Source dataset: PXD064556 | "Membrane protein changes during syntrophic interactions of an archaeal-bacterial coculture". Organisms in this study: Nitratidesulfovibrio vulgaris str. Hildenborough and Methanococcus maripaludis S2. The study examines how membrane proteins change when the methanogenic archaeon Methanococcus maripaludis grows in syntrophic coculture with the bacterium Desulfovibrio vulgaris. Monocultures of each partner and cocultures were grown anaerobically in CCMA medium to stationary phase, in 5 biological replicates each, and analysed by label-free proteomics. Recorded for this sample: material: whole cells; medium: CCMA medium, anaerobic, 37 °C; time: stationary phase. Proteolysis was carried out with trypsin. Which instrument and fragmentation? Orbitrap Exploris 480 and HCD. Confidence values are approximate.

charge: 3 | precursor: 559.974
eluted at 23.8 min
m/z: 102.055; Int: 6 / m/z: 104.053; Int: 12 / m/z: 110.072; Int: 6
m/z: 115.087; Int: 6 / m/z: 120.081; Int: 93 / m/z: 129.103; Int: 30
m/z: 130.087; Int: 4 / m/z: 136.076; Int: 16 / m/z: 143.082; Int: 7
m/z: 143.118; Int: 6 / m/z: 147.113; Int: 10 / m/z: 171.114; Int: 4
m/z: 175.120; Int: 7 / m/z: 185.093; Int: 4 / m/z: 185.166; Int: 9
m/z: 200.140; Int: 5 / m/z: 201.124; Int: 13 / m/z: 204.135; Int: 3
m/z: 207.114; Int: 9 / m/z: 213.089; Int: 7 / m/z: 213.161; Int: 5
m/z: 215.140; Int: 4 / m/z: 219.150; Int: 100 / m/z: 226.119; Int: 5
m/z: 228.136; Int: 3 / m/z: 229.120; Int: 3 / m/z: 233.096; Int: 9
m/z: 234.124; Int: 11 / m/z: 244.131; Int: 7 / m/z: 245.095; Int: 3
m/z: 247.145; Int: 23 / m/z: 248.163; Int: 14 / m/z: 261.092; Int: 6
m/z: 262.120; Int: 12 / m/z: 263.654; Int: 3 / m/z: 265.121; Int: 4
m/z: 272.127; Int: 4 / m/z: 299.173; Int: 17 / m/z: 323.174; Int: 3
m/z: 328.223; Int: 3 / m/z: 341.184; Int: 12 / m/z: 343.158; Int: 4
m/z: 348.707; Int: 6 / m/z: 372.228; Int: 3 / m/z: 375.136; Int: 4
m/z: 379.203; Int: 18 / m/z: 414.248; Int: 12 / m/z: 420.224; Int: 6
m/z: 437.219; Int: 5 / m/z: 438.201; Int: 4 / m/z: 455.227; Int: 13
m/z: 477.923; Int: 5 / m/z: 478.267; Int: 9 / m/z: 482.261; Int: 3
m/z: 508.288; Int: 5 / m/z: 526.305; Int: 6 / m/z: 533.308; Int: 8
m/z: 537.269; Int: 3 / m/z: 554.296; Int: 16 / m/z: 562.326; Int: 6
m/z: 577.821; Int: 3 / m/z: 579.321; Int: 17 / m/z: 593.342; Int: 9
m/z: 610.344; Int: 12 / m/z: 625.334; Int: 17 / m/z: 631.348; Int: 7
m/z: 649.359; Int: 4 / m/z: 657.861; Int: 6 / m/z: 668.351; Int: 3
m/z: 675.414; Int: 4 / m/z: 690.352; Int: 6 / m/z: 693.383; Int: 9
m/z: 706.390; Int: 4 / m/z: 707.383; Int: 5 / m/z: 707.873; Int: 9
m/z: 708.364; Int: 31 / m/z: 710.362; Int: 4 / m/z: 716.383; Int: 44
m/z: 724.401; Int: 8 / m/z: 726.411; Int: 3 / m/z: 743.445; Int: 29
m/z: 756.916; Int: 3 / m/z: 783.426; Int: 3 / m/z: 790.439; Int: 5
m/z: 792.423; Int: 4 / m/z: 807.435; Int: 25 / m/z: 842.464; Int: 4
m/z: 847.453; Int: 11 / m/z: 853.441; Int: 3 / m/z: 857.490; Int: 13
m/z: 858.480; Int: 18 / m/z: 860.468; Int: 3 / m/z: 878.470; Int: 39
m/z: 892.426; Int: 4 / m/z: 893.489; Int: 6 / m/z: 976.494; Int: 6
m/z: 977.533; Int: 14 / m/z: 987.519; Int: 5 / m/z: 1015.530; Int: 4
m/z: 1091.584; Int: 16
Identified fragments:
mz,ion
102.06,E immonium
104.05,M immonium
120.08,F immonium
129.10,y1-H2O
130.09,y1-NH3
143.12,internal VA-CO
147.11,y1
171.11,internal VA
185.09,internal PD-CO
201.12,internal TV
213.09,internal PD
219.15,a2
229.12,internal VE
233.10,internal MT
244.13,internal DK
247.15,b2
248.16,y2
341.18,internal PDK
379.20,y3
455.23,internal PDKN
477.92,y13+++
478.27,y4
554.30,precursor-NH3+++
579.32,y5
610.34,y11++
625.33,internal PDKNVA
690.35,y6-H2O
707.38,y13-H2O++
707.87,y13-NH3++
708.36,y6
716.38,y13++
756.92,y14-H2O++
807.44,y7
860.47,y8-H2O
878.47,y8
977.53,y9
1091.58,y10
Best candidate: FVPDKNVAVETVMTK [0.99]
Modifications: none; Explained intensity: 62%; Bonds covered: 12 of 14; Protein's organism: Methanococcus maripaludis; Measured neutral mass: 1676.900 Da